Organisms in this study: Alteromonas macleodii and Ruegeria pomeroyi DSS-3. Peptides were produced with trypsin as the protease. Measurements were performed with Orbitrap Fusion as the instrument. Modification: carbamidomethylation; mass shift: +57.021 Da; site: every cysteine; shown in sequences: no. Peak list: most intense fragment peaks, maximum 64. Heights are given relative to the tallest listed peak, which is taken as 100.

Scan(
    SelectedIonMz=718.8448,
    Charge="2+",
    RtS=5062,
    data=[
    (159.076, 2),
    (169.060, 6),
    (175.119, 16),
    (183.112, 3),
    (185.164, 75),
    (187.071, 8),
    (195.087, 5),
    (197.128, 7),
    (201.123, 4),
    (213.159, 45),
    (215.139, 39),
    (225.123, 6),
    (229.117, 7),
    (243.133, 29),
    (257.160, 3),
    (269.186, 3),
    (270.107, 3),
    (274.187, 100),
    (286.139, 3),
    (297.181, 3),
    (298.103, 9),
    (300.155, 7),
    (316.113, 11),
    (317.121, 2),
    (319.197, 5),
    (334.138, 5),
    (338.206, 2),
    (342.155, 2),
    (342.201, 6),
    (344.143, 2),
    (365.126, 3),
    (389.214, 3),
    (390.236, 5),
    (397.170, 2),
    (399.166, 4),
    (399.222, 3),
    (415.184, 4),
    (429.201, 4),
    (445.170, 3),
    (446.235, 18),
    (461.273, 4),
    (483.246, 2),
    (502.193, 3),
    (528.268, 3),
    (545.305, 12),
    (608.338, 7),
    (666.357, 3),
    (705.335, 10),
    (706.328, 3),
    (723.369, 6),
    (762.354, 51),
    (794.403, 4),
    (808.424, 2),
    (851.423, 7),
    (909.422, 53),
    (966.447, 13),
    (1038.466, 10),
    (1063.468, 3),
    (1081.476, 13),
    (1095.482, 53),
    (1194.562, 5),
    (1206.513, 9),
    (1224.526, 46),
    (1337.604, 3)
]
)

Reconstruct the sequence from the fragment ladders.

The neutral mass calculated from the precursor m/z 718.8448 and charge 2+ is 1435.675 Da.

The y series goes from the C-terminus, and its starting value is water plus a proton (19.018):
y1 175.119: +156.101 = R
y2 274.187: +99.068 = V
y3 389.214: +115.027 = D
y4 446.235: +57.021 = G
y5 545.305: +99.070 = V
y6 705.335: +160.030 = C(+57.02)
y7 762.354: +57.019 = G
y8 909.422: +147.068 = F
y9 1038.466: +129.044 = E
y10 1095.482: +57.016 = G
y11 1224.526: +129.044 = E
y12 1337.604: +113.078 = L/I
The last y ion falls 99.08 short of MH+, which corresponds to V

From the N-terminus, the b series, with one proton (1.007) as its origin:
b2 213.159: +212.152 = a gap that may be L/I + V (this step gives no order)
b3 342.201: +129.042 = E
b4 399.222: +57.021 = G
b5 528.268: +129.046 = E

The matched peptide reads VLEGEFGCVGDVR and has a calculated mass of 1435.677 Da. These steps cannot tell L from I.

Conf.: confident
Assigned peaks: 159.076 is internal EG-CO; 169.060 is internal EG-H2O; 175.119 is y1; 185.164 is a2; 187.071 is internal EG; 213.159 is b2; 215.139 is internal LE-CO; 225.123 is internal LE-H2O; 243.133 is internal LE; 257.160 is y2-NH3; 274.187 is y2; 298.103 is internal EGE-H2O; 300.155 is internal LEG; 316.113 is internal EGE; 334.138 is internal GEF; 342.201 is b3; 365.126 is internal FGC; 389.214 is y3; 399.222 is b4; 446.235 is y4; 528.268 is b5; 545.305 is y5; 705.335 is y6; 762.354 is y7; 909.422 is y8; 1038.466 is y9; 1095.482 is y10; 1206.513 is y11-H2O; 1224.526 is y11; 1337.604 is y12
Likely co-fragmented peptide: DIDALVAAPAPEPR [z=2] - 229.117 is b2; 344.143 is b3; 415.184 is b4; 666.357 is y6; 808.424 is y8